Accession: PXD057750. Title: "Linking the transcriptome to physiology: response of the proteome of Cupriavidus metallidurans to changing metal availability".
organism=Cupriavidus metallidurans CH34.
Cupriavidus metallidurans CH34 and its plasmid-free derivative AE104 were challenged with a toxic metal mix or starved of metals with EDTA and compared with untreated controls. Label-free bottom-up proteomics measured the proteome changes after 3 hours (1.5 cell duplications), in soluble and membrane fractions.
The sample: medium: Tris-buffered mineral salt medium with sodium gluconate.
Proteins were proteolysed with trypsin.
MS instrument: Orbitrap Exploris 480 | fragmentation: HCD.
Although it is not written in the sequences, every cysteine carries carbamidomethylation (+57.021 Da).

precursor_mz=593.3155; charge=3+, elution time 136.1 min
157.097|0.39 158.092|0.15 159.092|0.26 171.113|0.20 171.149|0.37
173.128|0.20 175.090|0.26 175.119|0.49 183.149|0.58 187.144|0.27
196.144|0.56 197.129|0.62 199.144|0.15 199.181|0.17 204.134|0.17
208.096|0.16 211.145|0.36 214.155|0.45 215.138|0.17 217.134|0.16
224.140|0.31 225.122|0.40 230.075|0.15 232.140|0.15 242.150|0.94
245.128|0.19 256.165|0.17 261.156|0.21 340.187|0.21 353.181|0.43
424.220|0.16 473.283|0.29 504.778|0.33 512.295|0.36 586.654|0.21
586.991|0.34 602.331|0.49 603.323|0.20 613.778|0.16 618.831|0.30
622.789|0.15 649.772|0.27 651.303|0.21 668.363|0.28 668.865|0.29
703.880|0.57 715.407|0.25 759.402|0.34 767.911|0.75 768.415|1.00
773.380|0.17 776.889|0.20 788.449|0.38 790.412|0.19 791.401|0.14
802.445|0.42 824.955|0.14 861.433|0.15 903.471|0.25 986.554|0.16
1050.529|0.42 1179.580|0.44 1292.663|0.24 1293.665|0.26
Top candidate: LQFPLEFDYIHLSR - 99%
Elemental formula: C85H124N20O22
Theoretical neutral mass: 1776.9199 Da
Mass error: +2.7 ppm
Intensity explained: 28%
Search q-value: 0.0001
From protein: Hypoxanthine phosphoribosyltransferase (hpt, Q1LIQ9)
Residues: 63-76
Precursor neutral mass: 1776.925 Da
Ions assigned: 175.119 y1; 512.295 y4; 788.449 y6; 903.471 y7; 1050.529 y8; 1179.580 y9; 1292.663 y10; 242.150 b2; 158.092 y1-NH3; 245.128 y2-NH3; 224.140 b2-H2O; 225.122 b2-NH3; 214.155 a2; 340.187 internal-PLE; 1293.665 y10 M+1